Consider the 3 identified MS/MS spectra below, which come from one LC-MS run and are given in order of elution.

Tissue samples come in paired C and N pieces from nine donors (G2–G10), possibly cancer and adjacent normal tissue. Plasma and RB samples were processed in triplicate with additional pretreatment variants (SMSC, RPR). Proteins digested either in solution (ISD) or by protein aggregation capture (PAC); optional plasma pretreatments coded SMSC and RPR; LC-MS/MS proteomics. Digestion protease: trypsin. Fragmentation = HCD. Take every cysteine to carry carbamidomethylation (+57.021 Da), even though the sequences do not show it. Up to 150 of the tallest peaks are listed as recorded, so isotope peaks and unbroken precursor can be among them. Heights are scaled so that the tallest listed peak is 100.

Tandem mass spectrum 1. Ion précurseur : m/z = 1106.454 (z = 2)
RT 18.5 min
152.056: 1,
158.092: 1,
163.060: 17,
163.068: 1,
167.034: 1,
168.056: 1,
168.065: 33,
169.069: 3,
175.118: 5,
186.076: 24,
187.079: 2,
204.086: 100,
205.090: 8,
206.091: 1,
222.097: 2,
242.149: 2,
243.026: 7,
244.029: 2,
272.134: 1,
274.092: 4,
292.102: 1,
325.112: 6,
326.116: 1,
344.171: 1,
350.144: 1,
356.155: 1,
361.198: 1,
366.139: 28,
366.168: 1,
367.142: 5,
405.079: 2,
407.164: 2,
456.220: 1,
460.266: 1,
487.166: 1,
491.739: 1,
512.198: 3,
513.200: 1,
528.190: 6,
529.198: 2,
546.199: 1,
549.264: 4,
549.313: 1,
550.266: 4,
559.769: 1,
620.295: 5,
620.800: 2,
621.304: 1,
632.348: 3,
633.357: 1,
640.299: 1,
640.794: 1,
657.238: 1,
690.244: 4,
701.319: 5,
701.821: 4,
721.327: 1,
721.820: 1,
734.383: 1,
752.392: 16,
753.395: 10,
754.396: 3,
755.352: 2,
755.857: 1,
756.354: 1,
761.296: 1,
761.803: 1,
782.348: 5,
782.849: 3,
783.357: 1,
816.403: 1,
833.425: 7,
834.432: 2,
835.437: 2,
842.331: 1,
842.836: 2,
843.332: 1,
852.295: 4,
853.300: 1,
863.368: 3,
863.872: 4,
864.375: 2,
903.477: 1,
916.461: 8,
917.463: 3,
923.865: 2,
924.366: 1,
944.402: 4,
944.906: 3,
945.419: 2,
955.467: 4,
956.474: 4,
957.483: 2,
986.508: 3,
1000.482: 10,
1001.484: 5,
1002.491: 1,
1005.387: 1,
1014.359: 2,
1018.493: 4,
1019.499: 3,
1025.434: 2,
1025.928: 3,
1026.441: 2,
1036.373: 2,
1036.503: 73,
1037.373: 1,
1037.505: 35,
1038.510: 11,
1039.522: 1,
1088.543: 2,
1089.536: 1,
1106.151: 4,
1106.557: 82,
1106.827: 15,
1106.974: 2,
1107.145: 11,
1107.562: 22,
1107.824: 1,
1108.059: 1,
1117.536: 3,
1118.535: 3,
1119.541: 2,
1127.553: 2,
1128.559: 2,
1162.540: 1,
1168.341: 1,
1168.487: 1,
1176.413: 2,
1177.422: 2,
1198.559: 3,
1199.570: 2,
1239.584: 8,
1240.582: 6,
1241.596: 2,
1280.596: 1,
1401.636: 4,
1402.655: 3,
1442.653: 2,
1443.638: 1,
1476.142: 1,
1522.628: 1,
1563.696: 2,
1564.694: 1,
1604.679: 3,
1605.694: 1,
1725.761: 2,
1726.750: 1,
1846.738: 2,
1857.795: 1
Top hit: NSTAVWR plus an N-glycan near 1378 Da; its composition is open - 90%
Interpreted peaks: 175.118 = y(1) | 361.198 = y(2) | 632.348 = y(5) | 344.171 = y(2)-NH3 | 356.155 = b(4)-H2O | 168.065 = oxonium HexNAc-2H2O | 186.076 = oxonium HexNAc-H2O | 204.086 = oxonium HexNAc | 366.139 = oxonium HexHexNAc | 528.190 = oxonium Hex2HexNAc | 620.295 = Y2 2+ | 701.319 = Y3 2+ | 782.348 = Y4 2+ | 833.425 = Y0 | 863.368 = Y5 2+ | 1036.503 = Y1 | 1239.584 = Y2 | 1401.636 = Y3 | 1563.696 = Y4 | 1725.761 = Y5 | 169.069 = oxonium HexNAc-2H2O 13C | 187.079 = oxonium HexNAc-H2O 13C | 205.090 = oxonium HexNAc 13C | 206.091 = oxonium HexNAc 13C2 | 367.142 = oxonium HexHexNAc 13C | 529.198 = oxonium Hex2HexNAc 13C | 620.800 = Y2 2+ 13C | 621.304 = Y2 2+ 13C2 | 633.357 = y(5) 13C | 701.821 = Y3 2+ 13C | 782.849 = Y4 2+ 13C | 783.357 = Y4 2+ 13C2 | 834.432 = Y0 13C | 835.437 = Y0 13C2 | 863.872 = Y5 2+ 13C | 864.375 = Y5 2+ 13C2 | 1037.505 = Y1 13C | 1038.510 = Y1 13C2 | 1039.522 = Y1 13C3 | 1240.582 = Y2 13C | 1564.694 = Y4 13C | 1726.750 = Y5 13C

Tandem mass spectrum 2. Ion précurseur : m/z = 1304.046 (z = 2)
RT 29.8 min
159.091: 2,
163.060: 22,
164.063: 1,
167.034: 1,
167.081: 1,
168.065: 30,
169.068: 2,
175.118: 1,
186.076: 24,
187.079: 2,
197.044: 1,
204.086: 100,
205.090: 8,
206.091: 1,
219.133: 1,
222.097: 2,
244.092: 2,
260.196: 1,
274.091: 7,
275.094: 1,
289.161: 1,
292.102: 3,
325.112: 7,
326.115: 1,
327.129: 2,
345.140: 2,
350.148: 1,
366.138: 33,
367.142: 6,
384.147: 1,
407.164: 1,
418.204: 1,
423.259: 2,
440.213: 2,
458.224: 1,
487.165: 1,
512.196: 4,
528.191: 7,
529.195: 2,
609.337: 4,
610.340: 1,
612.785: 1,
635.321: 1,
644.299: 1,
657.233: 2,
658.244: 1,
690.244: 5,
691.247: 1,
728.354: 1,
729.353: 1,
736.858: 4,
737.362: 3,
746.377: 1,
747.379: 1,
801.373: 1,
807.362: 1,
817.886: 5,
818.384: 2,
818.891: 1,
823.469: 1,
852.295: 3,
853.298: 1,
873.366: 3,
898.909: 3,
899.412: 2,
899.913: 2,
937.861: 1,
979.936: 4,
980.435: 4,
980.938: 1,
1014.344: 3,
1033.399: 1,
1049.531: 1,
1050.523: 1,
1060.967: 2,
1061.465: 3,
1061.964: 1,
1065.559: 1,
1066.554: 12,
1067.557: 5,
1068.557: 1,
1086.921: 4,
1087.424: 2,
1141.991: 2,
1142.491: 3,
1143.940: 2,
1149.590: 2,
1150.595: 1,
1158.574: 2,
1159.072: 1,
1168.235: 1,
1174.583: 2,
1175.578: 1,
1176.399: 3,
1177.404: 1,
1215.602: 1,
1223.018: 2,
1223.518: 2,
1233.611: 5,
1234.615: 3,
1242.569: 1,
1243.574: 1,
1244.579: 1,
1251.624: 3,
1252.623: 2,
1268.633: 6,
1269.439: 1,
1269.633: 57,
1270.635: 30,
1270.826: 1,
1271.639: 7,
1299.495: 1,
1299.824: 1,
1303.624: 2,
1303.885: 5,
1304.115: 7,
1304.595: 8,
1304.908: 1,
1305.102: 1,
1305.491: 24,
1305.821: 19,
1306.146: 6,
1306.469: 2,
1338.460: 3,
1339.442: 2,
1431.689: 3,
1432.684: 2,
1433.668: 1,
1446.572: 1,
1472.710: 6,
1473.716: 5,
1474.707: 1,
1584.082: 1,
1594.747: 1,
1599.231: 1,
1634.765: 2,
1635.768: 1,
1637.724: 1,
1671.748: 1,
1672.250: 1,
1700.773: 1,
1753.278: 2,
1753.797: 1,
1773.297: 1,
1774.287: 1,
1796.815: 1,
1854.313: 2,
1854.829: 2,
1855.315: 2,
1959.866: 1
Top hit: NETIWYLK plus an N-glycan near 1541 Da; its composition is open - 90%
Interpreted peaks: 260.196 = y(2) | 423.259 = y(3) | 609.337 = y(4) | 244.092 = b(2) | 345.140 = b(3) | 327.129 = b(3)-H2O | 440.213 = b(4)-H2O | 168.065 = oxonium HexNAc-2H2O | 186.076 = oxonium HexNAc-H2O | 204.086 = oxonium HexNAc | 366.138 = oxonium HexHexNAc | 528.191 = oxonium Hex2HexNAc | 736.858 = Y2 2+ | 817.886 = Y3 2+ | 898.909 = Y4 2+ | 979.936 = Y5 2+ | 1066.554 = Y0 | 1269.633 = Y1 | 1472.710 = Y2 | 1634.765 = Y3 | 1796.815 = Y4 | 350.148 = int. WY | 159.091 = immonium W | 169.068 = oxonium HexNAc-2H2O 13C | 187.079 = oxonium HexNAc-H2O 13C | 205.090 = oxonium HexNAc 13C | 206.091 = oxonium HexNAc 13C2 | 367.142 = oxonium HexHexNAc 13C | 529.195 = oxonium Hex2HexNAc 13C | 610.340 = y(4) 13C | 737.362 = Y2 2+ 13C | 818.384 = Y3 2+ 13C | 818.891 = Y3 2+ 13C2 | 899.412 = Y4 2+ 13C | 899.913 = Y4 2+ 13C2 | 980.435 = Y5 2+ 13C | 980.938 = Y5 2+ 13C2 | 1067.557 = Y0 13C | 1068.557 = Y0 13C2 | 1270.635 = Y1 13C | 1271.639 = Y1 13C2 | 1473.716 = Y2 13C | 1474.707 = Y2 13C2 | 1635.768 = Y3 13C

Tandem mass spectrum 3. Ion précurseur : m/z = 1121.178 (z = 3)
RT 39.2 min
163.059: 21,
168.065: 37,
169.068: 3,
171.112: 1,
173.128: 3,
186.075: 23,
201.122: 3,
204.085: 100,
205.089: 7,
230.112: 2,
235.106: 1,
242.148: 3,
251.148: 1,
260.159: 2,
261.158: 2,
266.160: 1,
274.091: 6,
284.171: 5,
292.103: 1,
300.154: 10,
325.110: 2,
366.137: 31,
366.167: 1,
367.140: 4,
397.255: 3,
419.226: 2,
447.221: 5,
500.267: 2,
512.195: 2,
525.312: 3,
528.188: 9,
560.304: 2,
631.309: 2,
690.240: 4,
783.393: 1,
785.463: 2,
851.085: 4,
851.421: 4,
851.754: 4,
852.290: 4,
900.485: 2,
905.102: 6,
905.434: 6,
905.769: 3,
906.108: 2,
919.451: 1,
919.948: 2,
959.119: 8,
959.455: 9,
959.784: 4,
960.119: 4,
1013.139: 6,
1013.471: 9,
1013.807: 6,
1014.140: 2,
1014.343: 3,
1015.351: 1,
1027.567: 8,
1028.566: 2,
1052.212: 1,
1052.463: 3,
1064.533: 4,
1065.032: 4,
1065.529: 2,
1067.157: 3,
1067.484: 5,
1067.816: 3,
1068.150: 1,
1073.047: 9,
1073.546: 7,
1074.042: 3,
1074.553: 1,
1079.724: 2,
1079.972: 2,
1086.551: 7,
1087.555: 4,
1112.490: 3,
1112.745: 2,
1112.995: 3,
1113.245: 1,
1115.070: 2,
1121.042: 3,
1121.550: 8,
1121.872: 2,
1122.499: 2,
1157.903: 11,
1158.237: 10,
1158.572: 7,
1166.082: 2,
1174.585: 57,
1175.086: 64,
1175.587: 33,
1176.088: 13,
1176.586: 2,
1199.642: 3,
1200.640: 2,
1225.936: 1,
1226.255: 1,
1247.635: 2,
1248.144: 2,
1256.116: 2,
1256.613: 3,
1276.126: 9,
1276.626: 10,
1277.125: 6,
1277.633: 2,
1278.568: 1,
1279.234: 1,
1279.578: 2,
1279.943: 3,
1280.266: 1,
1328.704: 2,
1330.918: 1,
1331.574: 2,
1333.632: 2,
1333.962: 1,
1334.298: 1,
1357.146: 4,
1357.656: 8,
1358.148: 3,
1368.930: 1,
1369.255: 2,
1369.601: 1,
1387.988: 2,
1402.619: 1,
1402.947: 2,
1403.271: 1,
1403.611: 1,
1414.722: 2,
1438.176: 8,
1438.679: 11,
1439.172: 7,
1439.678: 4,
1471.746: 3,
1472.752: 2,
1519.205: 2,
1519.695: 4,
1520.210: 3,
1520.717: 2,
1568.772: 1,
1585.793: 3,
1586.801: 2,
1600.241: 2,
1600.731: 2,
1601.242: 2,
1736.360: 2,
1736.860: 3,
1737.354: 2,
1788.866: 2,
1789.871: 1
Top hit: ADIFINGSQLGEDFIQLHK plus an N-glycan near 1216 Da; its composition is open - 90%
Interpreted peaks: 284.171 = y(2) | 397.255 = y(3) | 525.312 = y(4) | 785.463 = y(6) | 900.485 = y(7) | 1086.551 = y(9) | 1199.642 = y(10) | 1414.722 = y(12) | 1471.746 = y(13) | 1585.793 = y(14) | 300.154 = b(3) | 447.221 = b(4) | 560.304 = b(5) | 266.160 = y(2)-H2O | 1568.772 = y(14)-NH3 | 419.226 = a(4) | 168.065 = oxonium HexNAc-2H2O | 186.075 = oxonium HexNAc-H2O | 204.085 = oxonium HexNAc | 366.137 = oxonium HexHexNAc | 528.188 = oxonium Hex2HexNAc | 783.393 = Y1 3+ | 851.085 = Y2 3+ | 905.102 = Y3 3+ | 959.119 = Y4 3+ | 1013.139 = Y5 3+ | 1073.047 = Y0 2+ | 1174.585 = Y1 2+ | 1276.126 = Y2 2+ | 1357.146 = Y3 2+ | 1438.176 = Y4 2+ | 1519.205 = Y5 2+ | 171.112 = int. LG | 242.148 = int. QL | 251.148 = int. LH | 261.158 = int. IF | 169.068 = oxonium HexNAc-2H2O 13C | 205.089 = oxonium HexNAc 13C | 367.140 = oxonium HexHexNAc 13C | 851.421 = Y2 3+ 13C | 851.754 = Y2 3+ 13C2 | 905.434 = Y3 3+ 13C | 905.769 = Y3 3+ 13C2 | 906.108 = Y3 3+ 13C3 | 959.455 = Y4 3+ 13C | 959.784 = Y4 3+ 13C2 | 960.119 = Y4 3+ 13C3 | 1013.471 = Y5 3+ 13C | 1013.807 = Y5 3+ 13C2 | 1014.140 = Y5 3+ 13C3 | 1073.546 = Y0 2+ 13C | 1074.042 = Y0 2+ 13C2 | 1087.555 = y(9) 13C | 1175.086 = Y1 2+ 13C | 1175.587 = Y1 2+ 13C2 | 1176.088 = Y1 2+ 13C3 | 1200.640 = y(10) 13C | 1276.626 = Y2 2+ 13C | 1277.125 = Y2 2+ 13C2 | 1277.633 = Y2 2+ 13C3 | 1357.656 = Y3 2+ 13C | 1358.148 = Y3 2+ 13C2 | 1438.679 = Y4 2+ 13C | 1439.172 = Y4 2+ 13C2 | 1439.678 = Y4 2+ 13C3 | 1472.752 = y(13) 13C | 1519.695 = Y5 2+ 13C | 1586.801 = y(14) 13C